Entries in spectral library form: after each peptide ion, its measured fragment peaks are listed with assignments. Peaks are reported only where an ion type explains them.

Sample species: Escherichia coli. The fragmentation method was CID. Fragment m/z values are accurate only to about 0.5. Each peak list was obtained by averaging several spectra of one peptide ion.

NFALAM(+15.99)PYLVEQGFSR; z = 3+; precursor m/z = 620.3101
234.10 | 10 (a2)
262.20 | 35 (y2 or b2)
333.10 | 26 (b3)
362.40 | 9 (y6++)
409.10 | 27 (y3)
411.50 | 9 (y7++)
446.30 | 16 (b4)
466.20 | 95 (y4)
467.40 | 14 (y4 isotope)
517.10 | 18 (b5)
519.30 | 22 (b9++)
568.70 | 39 (b10++)
589.10 | 9 (y10-H2O++)
594.20 | 47 (y5)
595.30 | 17 (y5 isotope)
598.50 | 66 (y10++)
633.50 | 8 (b11++)
647.20 | 19 (b6-NH3)
664.10 | 34 (b6)
672.00 | 13 (y11++)
707.20 | 32 (y12++)
723.30 | 77 (y6)
724.30 | 16 (y6 isotope)
726.30 | 19 (b13++)
764.00 | 42 (y13++)
799.20 | 100 (b14++ or y14++)
822.30 | 56 (y7)
843.30 | 11 (b15++)
924.30 | 18 (b8)
935.50 | 20 (y8)
1037.30 | 33 (b9)
1038.20 | 16 (b9 isotope)
1136.40 | 17 (b10)
1137.40 | 8 (b10 isotope)
1195.70 | 14 (y10)
Estimated probability: 0.99

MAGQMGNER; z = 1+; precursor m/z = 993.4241
589.10 | 13 (y5-NH3)
590.20 | 3 (y5-NH3 isotope)
774.20 | 10 (y7-NH3)
791.20 | 18 (y7 or a8)
975.40 | 46 (prec-H2O)
976.30 | 100 (prec-NH3)
Estimated probability: 0.99